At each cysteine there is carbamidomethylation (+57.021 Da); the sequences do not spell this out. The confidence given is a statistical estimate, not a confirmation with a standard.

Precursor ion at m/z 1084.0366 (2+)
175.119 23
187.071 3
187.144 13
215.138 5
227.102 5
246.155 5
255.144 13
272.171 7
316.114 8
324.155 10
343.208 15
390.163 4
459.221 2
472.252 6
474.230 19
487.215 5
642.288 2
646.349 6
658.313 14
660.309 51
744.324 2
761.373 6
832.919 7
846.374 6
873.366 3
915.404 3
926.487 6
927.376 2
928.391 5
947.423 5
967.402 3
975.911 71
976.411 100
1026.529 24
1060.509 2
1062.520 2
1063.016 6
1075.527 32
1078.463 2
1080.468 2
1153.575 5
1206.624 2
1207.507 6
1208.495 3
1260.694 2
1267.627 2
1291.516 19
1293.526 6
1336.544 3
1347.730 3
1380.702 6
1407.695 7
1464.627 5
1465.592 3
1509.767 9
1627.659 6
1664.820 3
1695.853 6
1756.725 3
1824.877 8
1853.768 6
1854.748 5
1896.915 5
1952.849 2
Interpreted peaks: y1 175.119, y2 272.171, y3 343.208, y4 472.252, y6 658.313, y8 915.404, y16(2+) 926.487, y18(2+) 1026.529, b2 187.071, b3 316.114, b13 1509.767, b16 1824.877, y2-17 255.144, precursor-17(2+) 1075.527
Hits:
  DAEVNQILNRVQEGEEAPR [99%]
Mods: none; Molecular formula: C89H147N29O34; Monoisotopic mass: 2166.0665 Da; Intensity explained: 27%; Bond coverage: 9 of 18; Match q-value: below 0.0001; From protein: Transcription termination/antitermination protein NusG (nusG, Q5LMP7); Organism: Ruegeria pomeroyi; Precursor neutral mass: 2166.059 Da
Probably mixed in: TIPPEYQEEMTADWPSDR, charge 2, m/z 1082.98; its peaks: b2 215.138, y4 474.230, y5 660.309, y7 846.374, y8 947.423, y9 1078.463, y10 1207.507, y11 1336.544, y13 1627.659, y15 1853.768

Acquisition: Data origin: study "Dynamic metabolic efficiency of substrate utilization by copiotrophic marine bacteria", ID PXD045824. The study covers Alteromonas macleodii and Ruegeria pomeroyi DSS-3. The sample: strain: DSS-3; material: cells; medium: acetate. The digest was prepared with trypsin. Instrument: Orbitrap Fusion.